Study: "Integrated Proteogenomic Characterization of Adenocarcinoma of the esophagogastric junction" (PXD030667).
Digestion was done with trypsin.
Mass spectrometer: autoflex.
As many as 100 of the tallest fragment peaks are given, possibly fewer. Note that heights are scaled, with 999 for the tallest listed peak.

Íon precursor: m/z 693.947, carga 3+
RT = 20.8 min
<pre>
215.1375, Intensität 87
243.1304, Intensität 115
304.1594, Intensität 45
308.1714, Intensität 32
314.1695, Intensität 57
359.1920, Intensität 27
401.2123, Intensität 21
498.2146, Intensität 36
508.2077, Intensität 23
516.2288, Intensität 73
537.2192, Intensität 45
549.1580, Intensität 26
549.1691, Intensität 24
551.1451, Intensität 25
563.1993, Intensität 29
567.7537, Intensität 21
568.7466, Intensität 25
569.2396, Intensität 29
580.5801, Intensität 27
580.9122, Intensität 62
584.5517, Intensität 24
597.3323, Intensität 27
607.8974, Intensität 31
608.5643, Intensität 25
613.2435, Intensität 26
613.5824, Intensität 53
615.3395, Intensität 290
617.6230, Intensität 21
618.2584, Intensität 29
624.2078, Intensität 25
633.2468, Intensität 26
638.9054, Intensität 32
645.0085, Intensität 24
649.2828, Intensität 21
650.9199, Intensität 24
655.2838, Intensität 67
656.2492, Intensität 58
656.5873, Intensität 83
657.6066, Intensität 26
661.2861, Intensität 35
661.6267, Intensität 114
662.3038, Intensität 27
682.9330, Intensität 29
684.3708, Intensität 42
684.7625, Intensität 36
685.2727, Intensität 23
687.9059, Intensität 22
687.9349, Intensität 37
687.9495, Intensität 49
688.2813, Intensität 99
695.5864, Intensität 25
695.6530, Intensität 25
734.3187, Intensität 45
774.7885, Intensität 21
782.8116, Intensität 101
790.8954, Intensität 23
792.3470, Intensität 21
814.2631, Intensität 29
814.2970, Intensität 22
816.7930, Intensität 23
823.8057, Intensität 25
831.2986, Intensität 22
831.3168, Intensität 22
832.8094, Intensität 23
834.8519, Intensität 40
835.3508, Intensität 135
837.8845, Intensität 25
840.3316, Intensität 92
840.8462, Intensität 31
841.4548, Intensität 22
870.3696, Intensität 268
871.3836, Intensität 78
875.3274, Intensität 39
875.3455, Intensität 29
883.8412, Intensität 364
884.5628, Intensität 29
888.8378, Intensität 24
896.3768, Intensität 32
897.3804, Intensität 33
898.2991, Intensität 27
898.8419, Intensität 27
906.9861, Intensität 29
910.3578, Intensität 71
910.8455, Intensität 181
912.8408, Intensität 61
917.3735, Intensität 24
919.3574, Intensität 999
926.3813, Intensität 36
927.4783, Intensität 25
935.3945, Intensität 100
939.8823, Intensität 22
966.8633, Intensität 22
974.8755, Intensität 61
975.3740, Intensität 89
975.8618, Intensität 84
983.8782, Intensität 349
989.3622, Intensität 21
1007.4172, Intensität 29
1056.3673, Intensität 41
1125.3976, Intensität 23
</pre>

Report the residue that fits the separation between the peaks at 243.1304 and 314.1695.
Measured gap 71.0391 versus residue mass 71.0371: a match to alanine (A).

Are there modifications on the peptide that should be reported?
Yep: carbamidomethylation on C6 and phosphorylation on S12.

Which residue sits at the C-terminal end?
Arginine, i.e. R.

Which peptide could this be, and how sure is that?
LEASDC[Carbamidomethyl]DHQQNS[Phospho]PTLER
Assignment confidence: 0.99

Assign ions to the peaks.
| m/z | ion |
|---|---|
| 215.1375 | a2 |
| 243.1304 | b2 |
| 304.1594 | y2 |
| 308.1714 | y5++ |
| 314.1695 | b3 |
| 498.2146 | b5-H2O |
| 516.2288 | b5 |
| 567.7537 | y9-H2O++ |
| 597.3323 | y5-H2O |
| 613.2435 | y15+++ |
| 613.5824 | y15+++ isotope |
| 615.3395 | y5 |
| 661.2861 | precursor-H3PO4+++ |
| 684.3708 | y6-H3PO4 |
| 687.9495 | precursor-H2O+++ |
| 688.2813 | precursor-NH3+++ |
| 782.8116 | y12++ |
| 831.3168 | y13-H2O++ |
| 834.8519 | y14-H3PO4++ |
| 840.3316 | y13++ |
| 870.3696 | y15-H3PO4++ |
| 875.3274 | y14-NH3++ |
| 883.8412 | y14++ |
| 888.8378 | b15++ |
| 896.3768 | y7 |
| 897.3804 | y7 isotope |
| 910.3578 | y15-H2O++ |
| 910.8455 | y15-NH3++ |
| 919.3574 | y15++ |
| 974.8755 | y16-H2O++ |
| 975.3740 | y16-NH3++ |
| 983.8782 | y16++ |
| 1007.4172 | y8-NH3 |